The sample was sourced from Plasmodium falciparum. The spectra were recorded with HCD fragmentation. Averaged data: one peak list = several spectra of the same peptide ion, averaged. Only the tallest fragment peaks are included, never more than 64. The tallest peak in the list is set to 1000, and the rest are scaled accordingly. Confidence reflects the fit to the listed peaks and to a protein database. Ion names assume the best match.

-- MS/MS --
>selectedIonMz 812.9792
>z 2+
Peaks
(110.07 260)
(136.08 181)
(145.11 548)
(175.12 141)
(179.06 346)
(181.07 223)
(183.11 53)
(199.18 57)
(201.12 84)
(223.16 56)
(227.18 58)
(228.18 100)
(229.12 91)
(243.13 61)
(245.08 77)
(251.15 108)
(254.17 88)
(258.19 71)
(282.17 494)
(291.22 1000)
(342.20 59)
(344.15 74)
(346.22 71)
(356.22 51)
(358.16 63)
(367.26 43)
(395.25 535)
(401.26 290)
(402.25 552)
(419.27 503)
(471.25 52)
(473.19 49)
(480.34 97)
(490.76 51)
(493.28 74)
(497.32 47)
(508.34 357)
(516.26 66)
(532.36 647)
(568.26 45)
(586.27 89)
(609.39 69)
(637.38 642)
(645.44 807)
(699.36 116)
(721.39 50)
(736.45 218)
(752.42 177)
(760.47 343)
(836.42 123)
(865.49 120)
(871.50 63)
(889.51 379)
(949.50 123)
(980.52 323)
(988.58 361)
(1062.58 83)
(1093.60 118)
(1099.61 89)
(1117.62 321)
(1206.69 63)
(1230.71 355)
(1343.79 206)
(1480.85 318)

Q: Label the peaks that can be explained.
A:
- 291.22: y1
- 419.27: y2
- 532.36: y3
- 645.44: y4
- 760.47: y5
- 889.51: y6
- 988.58: y7
- 1117.62: y8
- 1230.71: y9
- 1343.79: y10
- 282.17: b1
- 395.25: b2
- 508.34: b3
- 637.38: b4
- 736.45: b5
- 865.49: b6
- 980.52: b7
- 490.76: b7++
- 1093.60: b8
- 1206.69: b9
- 401.26: y2-H2O
- 402.25: y2-NH3
- 871.50: y6-H2O
- 1099.61: y8-H2O
- 254.17: a1
- 367.26: a2
- 480.34: a3
- 609.39: a4
- 199.18: LL-CO internal
- 201.12: EV-CO internal
- 227.18: LL internal
- 229.12: EV internal
- 243.13: LE internal
- 245.08: ED internal
- 342.20: LEV internal
- 344.15: VED internal
- 356.22: LLE internal
- 358.16: EVE internal
- 471.25: LEVE internal
- 473.19: EVED internal
- 110.07: imm. H
- 145.11: intact tag

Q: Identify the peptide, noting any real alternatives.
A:
1) (itraq4)-HLLEVEDLLQK(itraq4) - 99%

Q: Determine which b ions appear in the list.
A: b1, b2, b3, b4, b5, b6, b7, b8 and b9.